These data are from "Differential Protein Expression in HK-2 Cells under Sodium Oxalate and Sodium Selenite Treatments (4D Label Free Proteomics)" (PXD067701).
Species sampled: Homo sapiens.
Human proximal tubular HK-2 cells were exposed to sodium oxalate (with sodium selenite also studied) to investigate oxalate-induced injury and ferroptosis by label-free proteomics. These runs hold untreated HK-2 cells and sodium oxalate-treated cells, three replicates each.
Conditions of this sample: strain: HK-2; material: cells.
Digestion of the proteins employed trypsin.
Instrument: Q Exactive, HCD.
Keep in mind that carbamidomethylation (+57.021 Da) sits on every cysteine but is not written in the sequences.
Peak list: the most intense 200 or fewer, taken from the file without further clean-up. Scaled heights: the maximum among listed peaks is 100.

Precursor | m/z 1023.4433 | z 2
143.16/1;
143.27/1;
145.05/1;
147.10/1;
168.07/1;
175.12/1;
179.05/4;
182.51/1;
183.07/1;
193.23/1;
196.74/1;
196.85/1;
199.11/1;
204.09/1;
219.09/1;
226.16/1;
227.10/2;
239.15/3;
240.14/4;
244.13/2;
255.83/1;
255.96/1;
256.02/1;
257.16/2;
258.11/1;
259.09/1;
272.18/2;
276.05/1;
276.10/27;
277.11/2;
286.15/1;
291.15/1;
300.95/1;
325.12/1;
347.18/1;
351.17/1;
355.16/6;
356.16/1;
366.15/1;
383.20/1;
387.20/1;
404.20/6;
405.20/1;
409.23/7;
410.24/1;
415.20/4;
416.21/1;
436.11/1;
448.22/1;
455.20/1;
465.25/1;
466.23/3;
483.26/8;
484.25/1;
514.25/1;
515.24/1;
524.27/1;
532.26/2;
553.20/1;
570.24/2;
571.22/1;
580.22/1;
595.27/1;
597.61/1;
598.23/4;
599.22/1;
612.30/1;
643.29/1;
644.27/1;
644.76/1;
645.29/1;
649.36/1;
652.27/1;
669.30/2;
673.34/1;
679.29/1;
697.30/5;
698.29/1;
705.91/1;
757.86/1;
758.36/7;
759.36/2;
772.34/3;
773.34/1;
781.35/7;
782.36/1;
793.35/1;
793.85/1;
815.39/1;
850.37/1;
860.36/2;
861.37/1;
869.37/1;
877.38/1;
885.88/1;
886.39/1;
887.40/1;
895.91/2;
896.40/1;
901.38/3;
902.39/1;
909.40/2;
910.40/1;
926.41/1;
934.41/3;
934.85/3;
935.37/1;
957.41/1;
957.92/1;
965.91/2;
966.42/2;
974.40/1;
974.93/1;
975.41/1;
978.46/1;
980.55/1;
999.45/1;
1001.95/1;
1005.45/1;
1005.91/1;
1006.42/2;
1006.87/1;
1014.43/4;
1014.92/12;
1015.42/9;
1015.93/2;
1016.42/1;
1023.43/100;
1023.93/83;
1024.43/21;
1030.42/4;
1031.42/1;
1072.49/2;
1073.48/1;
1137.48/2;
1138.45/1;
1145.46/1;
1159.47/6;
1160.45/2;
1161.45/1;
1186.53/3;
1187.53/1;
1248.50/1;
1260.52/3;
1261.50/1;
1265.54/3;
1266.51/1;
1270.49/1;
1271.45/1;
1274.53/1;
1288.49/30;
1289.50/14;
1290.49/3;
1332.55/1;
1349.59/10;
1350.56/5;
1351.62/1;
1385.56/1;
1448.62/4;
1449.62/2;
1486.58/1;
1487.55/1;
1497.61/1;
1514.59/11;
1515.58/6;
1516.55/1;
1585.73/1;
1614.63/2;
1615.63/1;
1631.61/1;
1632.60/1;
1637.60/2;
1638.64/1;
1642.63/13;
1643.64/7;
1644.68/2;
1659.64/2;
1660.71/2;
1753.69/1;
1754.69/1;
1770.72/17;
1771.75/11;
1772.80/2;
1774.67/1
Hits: {"DGSSNHVYNYQPCDHPR": "99%"}
Modified residues: only the fixed ones; Theoretical neutral mass: 2044.8446 Da; Error: +13.4 ppm; Explained intensity: 17%; Bonds covered: 13 of 16; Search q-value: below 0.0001; Taxon: Homo sapiens
Identified fragments:
175.12: y1
272.18: y2
409.23: y3
524.27: y4
781.35: y6
909.40: y7
1072.49: y8
1186.53: y9
1349.59: y10
1448.62: y11
1585.73: y12
793.35: y12++
850.37: y13++
965.91: y16++
598.23: b6
697.30: b7
860.36: b8
974.40: b9
1137.48: b10
1265.54: b11
1637.60: b14
1774.67: b15
1332.55: y10-NH3
957.41: y16-NH3++
580.22: b6-H2O
679.29: b7-H2O
1248.50: b11-NH3
669.30: a7
1014.43: prec-H2O++
1014.92: prec-NH3++
410.24: y3 isotope
793.85: y12++ isotope
861.37: b8 isotope
910.40: y7 isotope
957.92: y16-NH3++ isotope
966.42: y16++ isotope
975.41: b9 isotope
1015.42: prec-NH3++ isotope
1015.93: prec-NH3++ 2nd isotope
1187.53: y9 isotope
1449.62: y11 isotope